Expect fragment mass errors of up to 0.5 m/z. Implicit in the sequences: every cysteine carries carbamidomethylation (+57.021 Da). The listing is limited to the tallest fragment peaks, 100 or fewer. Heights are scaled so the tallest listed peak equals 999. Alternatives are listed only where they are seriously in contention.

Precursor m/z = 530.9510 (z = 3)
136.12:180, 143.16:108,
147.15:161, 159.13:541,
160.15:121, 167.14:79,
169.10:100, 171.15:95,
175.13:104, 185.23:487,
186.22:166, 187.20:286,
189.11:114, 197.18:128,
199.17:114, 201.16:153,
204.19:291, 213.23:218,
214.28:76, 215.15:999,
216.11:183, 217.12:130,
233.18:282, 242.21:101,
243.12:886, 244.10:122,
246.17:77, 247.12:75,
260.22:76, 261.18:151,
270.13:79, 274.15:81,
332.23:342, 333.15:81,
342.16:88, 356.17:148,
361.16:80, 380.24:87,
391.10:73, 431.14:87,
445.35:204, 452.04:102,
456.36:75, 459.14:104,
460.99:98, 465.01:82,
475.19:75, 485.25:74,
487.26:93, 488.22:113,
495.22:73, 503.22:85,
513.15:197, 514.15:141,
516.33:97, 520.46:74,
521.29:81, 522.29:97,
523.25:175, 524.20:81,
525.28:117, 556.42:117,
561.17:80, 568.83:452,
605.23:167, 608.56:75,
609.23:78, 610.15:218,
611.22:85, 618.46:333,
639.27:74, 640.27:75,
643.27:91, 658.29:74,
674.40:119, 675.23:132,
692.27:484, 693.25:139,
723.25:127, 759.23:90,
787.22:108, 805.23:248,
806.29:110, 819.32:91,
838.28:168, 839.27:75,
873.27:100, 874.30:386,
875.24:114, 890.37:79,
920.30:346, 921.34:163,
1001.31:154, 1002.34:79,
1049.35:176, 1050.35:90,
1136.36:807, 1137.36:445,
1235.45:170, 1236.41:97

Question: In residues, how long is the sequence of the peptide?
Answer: 14 amino acid residues.

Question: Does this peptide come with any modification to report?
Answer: No modifications to list.

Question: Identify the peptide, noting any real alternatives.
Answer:
1. LEIVSEDLSCLKGK	high

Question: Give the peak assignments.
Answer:
  215.15 a2
  243.12 b2
  1136.36 y10
  692.27 y6
  568.83 y10(2+)
  1137.36 y10 M+1
  920.30 y8
  332.23 y3
  618.46 y11(2+)
  204.19 y2
  805.23 y7
  445.35 y4
  1049.35 y9
  1235.45 y11
  605.23 y5
  921.34 y8 M+1
  147.15 y1
  356.17 b3
  693.25 y6 M+1
  675.23 y6-NH3 or y12(2+)
  806.29 y7 M+1
  460.99 y8(2+)
  1236.41 y11 M+1
  1050.35 y9 M+1
  609.23 y11-H2O(2+)

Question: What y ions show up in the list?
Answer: y1, y2, y3, y4, y5, y6, y7, y8, y9, y10 and y11.